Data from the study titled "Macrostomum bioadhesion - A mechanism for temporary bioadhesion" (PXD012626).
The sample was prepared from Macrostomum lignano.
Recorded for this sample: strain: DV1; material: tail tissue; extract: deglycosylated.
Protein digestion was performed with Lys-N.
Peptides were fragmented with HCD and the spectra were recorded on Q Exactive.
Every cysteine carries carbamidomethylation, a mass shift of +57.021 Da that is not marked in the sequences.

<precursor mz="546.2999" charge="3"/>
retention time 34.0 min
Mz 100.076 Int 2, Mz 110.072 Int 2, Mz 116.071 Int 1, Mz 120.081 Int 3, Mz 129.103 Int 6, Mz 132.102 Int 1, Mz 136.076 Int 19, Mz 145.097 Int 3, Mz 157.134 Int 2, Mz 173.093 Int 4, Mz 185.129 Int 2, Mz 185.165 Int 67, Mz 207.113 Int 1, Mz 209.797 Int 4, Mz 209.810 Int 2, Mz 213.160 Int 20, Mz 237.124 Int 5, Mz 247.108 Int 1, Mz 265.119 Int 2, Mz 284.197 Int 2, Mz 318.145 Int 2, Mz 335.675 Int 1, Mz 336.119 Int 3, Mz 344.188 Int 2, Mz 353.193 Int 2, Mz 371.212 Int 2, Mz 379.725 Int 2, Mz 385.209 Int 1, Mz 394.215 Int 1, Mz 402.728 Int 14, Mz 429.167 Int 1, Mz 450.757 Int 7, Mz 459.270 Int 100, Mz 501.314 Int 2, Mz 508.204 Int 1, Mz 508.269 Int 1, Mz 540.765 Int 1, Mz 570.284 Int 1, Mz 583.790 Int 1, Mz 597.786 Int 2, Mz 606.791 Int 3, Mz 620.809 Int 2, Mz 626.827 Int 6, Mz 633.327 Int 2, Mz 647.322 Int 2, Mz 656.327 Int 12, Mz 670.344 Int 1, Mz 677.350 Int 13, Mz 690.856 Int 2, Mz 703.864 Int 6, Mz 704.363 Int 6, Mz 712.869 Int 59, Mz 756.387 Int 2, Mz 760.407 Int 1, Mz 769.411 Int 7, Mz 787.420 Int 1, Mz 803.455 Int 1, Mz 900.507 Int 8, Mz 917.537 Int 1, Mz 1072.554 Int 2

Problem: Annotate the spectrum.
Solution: y1 +L = 132.102, y4 +RNV = 501.314, y7 +PYR = 917.537, y7(2+) = 459.270, y10(2+) +YGD = 626.827, y11(2+) +T = 677.350, y12(2+) +A = 712.869, y13(2+) +I = 769.411, b2 +VI = 213.160, b3 +A = 284.197, b12(2+) = 703.864, y6-17 = 803.455, y7-17 = 900.507, y7-17(2+) = 450.757, y8-17(2+) = 508.269, y9-17 = 1072.554, y13-18(2+) = 760.407, a2 = 185.165, internal AT-28 = 145.097, internal IA-28 = 157.134, internal AT = 173.093, internal IA = 185.129, internal TY-28 = 237.124, internal TY-18 = 247.108, internal TY = 265.119, internal YGD = 336.119, immonium Y = 136.076, b12(2+)+i = 704.363

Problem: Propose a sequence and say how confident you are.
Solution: VIATYGDPYRRNVL 99%

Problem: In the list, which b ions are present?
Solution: b2, b3 and b12.

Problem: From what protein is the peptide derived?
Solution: VWFA domain-containing protein (A0A1I8J3N9), residues 26 to 39 (shared; other genes: 6).